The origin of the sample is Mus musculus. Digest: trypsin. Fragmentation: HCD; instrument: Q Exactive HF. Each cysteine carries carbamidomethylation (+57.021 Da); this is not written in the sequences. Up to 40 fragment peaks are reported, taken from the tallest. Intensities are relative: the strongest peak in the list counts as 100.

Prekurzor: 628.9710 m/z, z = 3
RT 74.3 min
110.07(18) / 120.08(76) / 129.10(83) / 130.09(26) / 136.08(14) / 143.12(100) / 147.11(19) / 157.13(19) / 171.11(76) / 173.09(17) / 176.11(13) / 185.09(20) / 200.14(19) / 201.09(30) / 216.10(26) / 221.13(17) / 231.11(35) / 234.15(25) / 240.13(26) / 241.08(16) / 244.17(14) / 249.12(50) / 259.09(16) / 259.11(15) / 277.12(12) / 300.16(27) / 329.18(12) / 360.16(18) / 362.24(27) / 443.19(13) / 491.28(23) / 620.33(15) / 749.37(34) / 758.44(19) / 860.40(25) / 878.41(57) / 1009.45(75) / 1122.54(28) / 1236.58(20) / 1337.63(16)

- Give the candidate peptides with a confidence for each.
  1. VAEFTTNLMEEEEKSK, probability 0.99

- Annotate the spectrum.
  120.08 -> imm. F, 129.10 -> y1-H2O, 130.09 -> y1-NH3, 143.12 -> a2, 147.11 -> y1, 171.11 -> b2, 173.09 -> internal AE-CO, 201.09 -> internal AE, 216.10 -> internal TN, 221.13 -> internal FT-CO, 231.11 -> internal FT-H2O, 234.15 -> y2, 241.08 -> internal EE-H2O, 249.12 -> internal FT, 259.09 -> internal EE, 259.11 -> internal EF-H2O, 277.12 -> internal EF, 300.16 -> b3, 329.18 -> internal TNL, 362.24 -> y3, 491.28 -> y4, 620.33 -> y5, 749.37 -> y6, 860.40 -> y7-H2O, 878.41 -> y7, 1009.45 -> y8, 1122.54 -> y9, 1236.58 -> y10, 1337.63 -> y11

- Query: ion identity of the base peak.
  Ion: a2. m/z: 143.12. Corresponds to the first 2 residues (VA), charge 1+, minus CO.

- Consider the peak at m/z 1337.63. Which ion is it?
  The peak at m/z 1337.63 is the ion y11, which here means the last 11 residues (TNLMEEEEKSK), charge 1+.

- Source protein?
  Myosin-9 (Myh9, Q8VDD5), residues 1001 to 1016.

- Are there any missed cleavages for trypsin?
  Count: 1. Location: after K14.